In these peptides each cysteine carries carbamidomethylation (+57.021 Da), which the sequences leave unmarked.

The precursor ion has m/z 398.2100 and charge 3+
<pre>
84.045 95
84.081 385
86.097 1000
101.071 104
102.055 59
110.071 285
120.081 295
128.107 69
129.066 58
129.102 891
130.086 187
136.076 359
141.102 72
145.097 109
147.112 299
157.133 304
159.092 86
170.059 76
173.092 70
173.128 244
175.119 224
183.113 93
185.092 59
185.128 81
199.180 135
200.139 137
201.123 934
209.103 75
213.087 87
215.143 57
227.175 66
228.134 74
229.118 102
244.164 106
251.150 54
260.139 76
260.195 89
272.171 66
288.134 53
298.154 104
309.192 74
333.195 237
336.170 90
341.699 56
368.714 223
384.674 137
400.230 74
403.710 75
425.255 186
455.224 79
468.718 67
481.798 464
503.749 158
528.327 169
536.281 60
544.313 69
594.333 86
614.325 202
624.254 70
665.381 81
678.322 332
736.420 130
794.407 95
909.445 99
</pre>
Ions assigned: 175.119 = y1 +R, 678.322 = y6, 403.710 = y7^2+ +K, 201.123 = b2 +VT, 614.325 = y6-CH4SO, 183.113 = b2-H2O, 594.333 = b5-H2O, 665.381 = b6-H2O, 333.195 = b6-H2O^2+, 173.128 = a2, 84.081 = Imm-K-NH3, 159.092 = Imm-W
Match: VTWKPAM[+15.9949]TSR
Confidence: 90%
Modifications: oxidation on M7
Chemical formula: C52H85N15O15S
Theoretical neutral mass: 1191.6070 Da
Precursor mass error: +1.0 ppm
Bond coverage: 4 of 9
Neutral mass: 1191.608 Da

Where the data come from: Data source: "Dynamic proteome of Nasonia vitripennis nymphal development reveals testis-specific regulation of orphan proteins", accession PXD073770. Derived from Nasonia vitripennis. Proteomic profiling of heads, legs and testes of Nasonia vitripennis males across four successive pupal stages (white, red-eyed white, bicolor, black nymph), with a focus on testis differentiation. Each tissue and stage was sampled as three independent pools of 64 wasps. Digestion protease: trypsin. Analysis was carried out on Q Exactive HF.